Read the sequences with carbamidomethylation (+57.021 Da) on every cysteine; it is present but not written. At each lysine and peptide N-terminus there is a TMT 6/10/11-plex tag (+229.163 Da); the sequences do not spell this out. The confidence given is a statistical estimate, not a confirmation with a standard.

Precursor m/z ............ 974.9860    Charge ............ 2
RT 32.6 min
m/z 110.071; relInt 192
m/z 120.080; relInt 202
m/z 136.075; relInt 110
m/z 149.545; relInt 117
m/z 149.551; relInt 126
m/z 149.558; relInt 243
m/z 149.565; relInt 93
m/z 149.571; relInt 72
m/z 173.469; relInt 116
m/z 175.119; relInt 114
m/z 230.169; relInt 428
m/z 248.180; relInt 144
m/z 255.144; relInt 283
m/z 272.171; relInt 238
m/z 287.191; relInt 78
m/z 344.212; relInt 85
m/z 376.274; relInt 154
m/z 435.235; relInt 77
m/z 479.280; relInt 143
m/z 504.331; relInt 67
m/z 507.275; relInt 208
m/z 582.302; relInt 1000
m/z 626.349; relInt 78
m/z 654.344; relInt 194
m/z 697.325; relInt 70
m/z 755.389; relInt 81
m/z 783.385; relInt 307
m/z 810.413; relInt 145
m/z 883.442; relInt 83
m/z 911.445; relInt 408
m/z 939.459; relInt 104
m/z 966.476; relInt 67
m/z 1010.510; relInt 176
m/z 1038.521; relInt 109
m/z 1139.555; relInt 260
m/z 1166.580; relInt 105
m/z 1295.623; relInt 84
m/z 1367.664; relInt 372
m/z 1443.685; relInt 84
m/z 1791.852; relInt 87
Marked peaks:
120.080  imm F
136.075  imm Y
175.119  y1
230.169  tag ion
255.144  y2-17
272.171  y2
287.191  b1
344.212  b2
435.235  y3
479.280  a3
507.275  b3
582.302  y4
626.349  a4
654.344  b4
697.325  y5
755.389  a5
783.385  b5
810.413  y6
911.445  b6
939.459  y7
966.476  prec-17^2+
1010.510  b7
1038.521  y8
1139.555  b8
1166.580  y9
1295.623  y10
1367.664  b10
Suggested sequence: GGYFEQVEIDFYPR (very strong, 99%)
Chemical formula: C89[13C]4H130N19[15N]O26
Calculated monoisotopic mass: 1947.9570 Da
Share of listed intensity explained: 78%
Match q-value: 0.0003
From protein: Methyltransferase-like protein (CTHT_0058360, G0SCT5)
Residues: 165-178
Species: Chaetomium thermophilum

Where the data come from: In terms of species, the sample is from Thermochaetoides thermophila. Recorded for this sample: strain: CGMCC 3.17990; material: mycelium; medium: CCM medium; time: 3 days growth; temperature: 30, 50 and 55 °C mixed in one TMT set; fraction: 17. Proteins were cut into peptides with trypsin. Acquired on Q Exactive Plus with HCD.